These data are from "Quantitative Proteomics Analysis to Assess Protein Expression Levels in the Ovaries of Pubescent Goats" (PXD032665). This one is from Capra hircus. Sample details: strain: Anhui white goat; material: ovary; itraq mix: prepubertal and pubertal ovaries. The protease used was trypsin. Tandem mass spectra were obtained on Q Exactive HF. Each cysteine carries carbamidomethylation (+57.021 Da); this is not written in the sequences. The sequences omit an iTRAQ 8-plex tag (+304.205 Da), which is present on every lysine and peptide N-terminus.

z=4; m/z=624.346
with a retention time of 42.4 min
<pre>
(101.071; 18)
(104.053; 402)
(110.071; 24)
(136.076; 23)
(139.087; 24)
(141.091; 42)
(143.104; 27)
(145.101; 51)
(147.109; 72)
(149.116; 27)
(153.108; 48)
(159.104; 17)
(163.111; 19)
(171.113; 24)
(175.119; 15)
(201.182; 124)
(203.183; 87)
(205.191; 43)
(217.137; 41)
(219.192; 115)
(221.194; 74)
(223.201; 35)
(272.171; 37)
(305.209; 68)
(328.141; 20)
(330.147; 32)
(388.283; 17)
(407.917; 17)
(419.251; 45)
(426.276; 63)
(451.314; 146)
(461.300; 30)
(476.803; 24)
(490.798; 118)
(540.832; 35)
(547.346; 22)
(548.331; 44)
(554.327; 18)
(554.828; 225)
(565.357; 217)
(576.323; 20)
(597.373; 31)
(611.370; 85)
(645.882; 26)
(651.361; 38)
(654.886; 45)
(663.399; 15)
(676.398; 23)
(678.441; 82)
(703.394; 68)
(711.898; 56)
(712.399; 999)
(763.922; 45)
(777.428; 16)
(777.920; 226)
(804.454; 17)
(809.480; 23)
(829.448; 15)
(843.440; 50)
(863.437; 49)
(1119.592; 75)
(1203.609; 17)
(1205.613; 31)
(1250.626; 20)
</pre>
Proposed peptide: NKEQLSDMMMLNK [99%]
PTMs: only the fixed ones | Calculated mass: 2493.3522 Da | Explained intensity: 65% | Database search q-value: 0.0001 | Precursor neutral mass: 2493.355 Da
Explained peaks: 101.071 = immonium Q; 104.053 = immonium M; 305.209 = whole tag; 419.251 = b1; 426.276 = b2(2+); 451.314 = y1; 490.798 = b3(2+); 547.346 = y2-18; 548.331 = y2-17; 554.828 = b4(2+); 565.357 = y2; 611.370 = b5(2+); 645.882 = b6-18(2+); 654.886 = b6(2+); 678.441 = y3; 703.394 = b7-18(2+); 712.399 = b7(2+); 777.920 = b8(2+); 809.480 = y4; 843.440 = b9(2+)